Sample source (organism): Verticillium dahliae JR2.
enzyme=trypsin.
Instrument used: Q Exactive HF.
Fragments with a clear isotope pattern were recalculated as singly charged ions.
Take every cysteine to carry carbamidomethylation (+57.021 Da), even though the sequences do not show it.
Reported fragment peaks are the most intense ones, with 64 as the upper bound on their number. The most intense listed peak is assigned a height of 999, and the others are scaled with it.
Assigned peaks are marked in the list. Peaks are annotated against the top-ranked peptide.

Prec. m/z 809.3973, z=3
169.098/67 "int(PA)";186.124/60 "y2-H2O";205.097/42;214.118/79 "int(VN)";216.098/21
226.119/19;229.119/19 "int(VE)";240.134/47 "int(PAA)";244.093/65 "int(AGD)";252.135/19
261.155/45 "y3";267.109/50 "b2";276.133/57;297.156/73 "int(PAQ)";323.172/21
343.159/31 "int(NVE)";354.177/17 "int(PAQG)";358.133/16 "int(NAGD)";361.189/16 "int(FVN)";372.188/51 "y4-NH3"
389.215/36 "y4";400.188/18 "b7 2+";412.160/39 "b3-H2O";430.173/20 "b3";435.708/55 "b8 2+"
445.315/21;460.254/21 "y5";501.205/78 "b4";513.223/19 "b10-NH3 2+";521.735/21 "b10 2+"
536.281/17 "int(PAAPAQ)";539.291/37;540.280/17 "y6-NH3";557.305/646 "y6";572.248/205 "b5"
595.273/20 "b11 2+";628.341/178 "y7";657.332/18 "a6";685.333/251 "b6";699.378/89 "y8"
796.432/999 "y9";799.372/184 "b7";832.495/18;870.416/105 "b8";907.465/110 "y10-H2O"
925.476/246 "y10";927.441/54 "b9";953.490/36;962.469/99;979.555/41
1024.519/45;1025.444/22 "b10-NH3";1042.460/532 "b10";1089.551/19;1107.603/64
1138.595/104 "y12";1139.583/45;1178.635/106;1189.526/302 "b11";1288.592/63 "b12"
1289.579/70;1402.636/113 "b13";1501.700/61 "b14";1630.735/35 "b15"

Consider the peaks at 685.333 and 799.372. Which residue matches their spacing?
The match is asparagine (N): gap 114.039, residue mass 114.043.

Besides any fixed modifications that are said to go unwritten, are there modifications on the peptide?
None to report.

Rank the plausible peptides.
HEYAALNAGDFVNVEPAAPAQGGK, almost certain